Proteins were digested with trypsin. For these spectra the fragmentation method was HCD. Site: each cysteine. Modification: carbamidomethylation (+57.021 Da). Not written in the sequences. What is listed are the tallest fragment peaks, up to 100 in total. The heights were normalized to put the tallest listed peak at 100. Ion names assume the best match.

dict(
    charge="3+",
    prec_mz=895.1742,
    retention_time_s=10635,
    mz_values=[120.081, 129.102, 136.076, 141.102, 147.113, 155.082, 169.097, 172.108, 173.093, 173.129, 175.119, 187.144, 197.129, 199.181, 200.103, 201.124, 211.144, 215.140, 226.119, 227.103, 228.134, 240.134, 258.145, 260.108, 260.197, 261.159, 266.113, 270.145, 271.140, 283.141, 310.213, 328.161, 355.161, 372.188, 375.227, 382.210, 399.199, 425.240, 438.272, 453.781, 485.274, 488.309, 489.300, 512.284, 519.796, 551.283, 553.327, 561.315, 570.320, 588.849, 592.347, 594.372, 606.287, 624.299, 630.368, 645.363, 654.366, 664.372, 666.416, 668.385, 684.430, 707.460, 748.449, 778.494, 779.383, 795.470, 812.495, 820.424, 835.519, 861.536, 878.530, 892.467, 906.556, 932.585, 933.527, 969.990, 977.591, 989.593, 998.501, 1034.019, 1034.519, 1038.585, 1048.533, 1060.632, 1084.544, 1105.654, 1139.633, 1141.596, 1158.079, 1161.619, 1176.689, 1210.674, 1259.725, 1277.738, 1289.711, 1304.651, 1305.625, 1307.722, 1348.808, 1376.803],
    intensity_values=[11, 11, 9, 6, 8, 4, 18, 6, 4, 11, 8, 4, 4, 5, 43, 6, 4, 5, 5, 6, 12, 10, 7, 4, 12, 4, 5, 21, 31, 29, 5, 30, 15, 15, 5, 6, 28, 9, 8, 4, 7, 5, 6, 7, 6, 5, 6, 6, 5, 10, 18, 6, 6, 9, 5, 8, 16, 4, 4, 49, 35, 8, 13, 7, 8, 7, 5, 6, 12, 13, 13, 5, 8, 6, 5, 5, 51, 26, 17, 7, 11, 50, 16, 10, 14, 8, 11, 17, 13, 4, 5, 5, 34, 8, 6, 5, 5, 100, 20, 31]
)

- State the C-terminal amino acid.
  Lysine [K].

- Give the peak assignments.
  147.113: y1; 260.197: y2; 375.227: y3; 488.309: y4; 684.430: y6; 812.495: y7; 1038.585: y9; 519.796: y9^2; 1139.633: y10; 570.320: y10^2; 1210.674: y11; 1307.722: y12; 654.366: y12^2; 200.103: b2; 271.140: b3; 328.161: b4; 399.199: b5; 512.284: b6; 668.385: b7; 878.530: b9; 977.591: b10; 489.300: b10^2; 1105.654: b11; 553.327: b11^2; 1176.689: b12; 588.849: b12^2; 1277.738: b13; 1376.803: b14; 129.102: y1-H2O; 666.416: y6-H2O; 795.470: y7-NH3; 561.315: y10-H2O^2; 1289.711: y12-H2O; 645.363: y12-H2O^2; 1259.725: b13-H2O; 630.368: b13-H2O^2; 172.108: a2; 1348.808: a14; 141.102: internal PA-CO; 155.082: internal AT-H2O; 169.097: internal PA; 173.093: internal AT; 173.129: internal TV-CO; 197.129: internal VP; 201.124: internal TV; 211.144: internal PL; 226.119: internal QP; 227.103: internal PE; 228.134: internal VQ; 270.145: internal PAT; 310.213: internal PLV; 355.161: internal PEQ; 425.240: internal PVLD; 438.272: internal PLVQ; 551.283: internal PEQPV; 624.299: internal PATPEQ; 664.372: internal PEQPVL

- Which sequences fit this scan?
  [+43.0058]-GVAGALRPLVQATVPATPEQPVLDLK [very high]

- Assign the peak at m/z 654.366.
  The annotation at m/z 654.366 is y12^2, which stands for the last 12 residues (PATPEQPVLDLK), charge 2+.